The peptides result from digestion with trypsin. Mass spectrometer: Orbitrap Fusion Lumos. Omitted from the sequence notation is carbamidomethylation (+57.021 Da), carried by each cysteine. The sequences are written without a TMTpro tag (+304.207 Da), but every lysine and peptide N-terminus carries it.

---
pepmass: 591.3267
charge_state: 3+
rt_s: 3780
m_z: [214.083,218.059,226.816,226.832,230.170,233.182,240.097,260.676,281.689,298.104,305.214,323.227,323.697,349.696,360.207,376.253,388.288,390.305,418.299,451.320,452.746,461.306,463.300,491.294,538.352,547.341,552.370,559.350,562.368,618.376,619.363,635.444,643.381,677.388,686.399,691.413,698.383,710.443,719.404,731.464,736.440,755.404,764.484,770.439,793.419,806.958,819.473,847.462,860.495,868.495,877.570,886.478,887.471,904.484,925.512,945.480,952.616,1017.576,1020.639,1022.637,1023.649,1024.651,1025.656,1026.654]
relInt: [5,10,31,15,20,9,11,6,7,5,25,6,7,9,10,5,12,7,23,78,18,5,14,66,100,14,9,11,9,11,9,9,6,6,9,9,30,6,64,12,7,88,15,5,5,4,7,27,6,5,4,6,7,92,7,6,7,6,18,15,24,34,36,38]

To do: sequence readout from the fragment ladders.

Precursor (3+) at m/z 591.3267: neutral mass 1770.958 Da.

y series, reading in from the C-terminus, initial value water plus a proton (19.018):
y1 451.320: +432.302 = K(+304.21)
y2 538.352: +87.032 = S
y3 698.383: +160.031 = C(+57.02)
y4 755.404: +57.021 = G
y5 868.495: +113.091 = L/I
y6 925.512: +57.017 = G
End of the y ladder to MH+: 846.45 = residues not identified by this step

b series, read from the N-terminus, beginning at a proton (1.007):
b1 491.294: +490.287 = W with the terminal +304.21
b3 719.404: +228.110 = possibly D + L/I, or E + V, or M + P (order not shown)
b4 847.462: +128.058 = Q
b5 904.484: +57.022 = G
b6 1017.576: +113.092 = L/I

Combined: W[gap 228.110]QGLGCSK. These steps give only the mass of each gap. I and L are not distinguished.

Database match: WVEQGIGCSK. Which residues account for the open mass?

228.110 Da is VE, whose residues add up to 228.111.
Calculated mass 1770.958 Da; observed 1770.958 Da.

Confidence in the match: almost certain, 99%
Ion assignments:
y1: 451.320
y2: 538.352
y3: 698.383
y3^2+: 349.696
y4: 755.404
y5: 868.495
y6: 925.512
b1: 491.294
b3: 719.404
b4: 847.462
b5: 904.484
b6: 1017.576
y2-H2O^2+: 260.676
b5-H2O: 886.478
a1: 463.300
a2: 562.368
a3: 691.413
a4: 819.473
internal GC: 218.059
whole tag: 305.214